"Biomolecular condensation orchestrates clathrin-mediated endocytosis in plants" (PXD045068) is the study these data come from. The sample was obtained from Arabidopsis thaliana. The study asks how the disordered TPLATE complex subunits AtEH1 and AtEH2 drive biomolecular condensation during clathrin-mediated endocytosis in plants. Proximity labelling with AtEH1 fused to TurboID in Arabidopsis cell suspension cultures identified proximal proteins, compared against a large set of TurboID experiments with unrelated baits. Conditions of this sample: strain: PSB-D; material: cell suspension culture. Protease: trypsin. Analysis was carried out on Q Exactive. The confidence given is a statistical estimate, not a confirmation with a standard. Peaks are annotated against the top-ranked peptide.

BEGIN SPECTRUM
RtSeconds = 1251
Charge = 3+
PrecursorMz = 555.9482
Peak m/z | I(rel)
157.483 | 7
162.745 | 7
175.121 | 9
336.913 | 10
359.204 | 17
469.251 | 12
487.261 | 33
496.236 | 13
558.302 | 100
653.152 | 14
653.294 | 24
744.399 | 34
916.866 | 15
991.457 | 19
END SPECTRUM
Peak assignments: y1 at 175.121, y3 at 359.204, y4 at 487.261, y5 at 558.302, y7 at 744.399, b7 at 653.294, y4-H2O at 469.251, b11-H2O at 991.457, b11-H2O(2+) at 496.236
Sequence: ISGNHGSPTASVAQSPR (good, 90%)
Monoisotopic mass: 1664.8230 Da | Bonds covered: 6 of 16 | Residues whose order the peaks leave open: I1-S7, P8-A10, S11-V12, S15-P16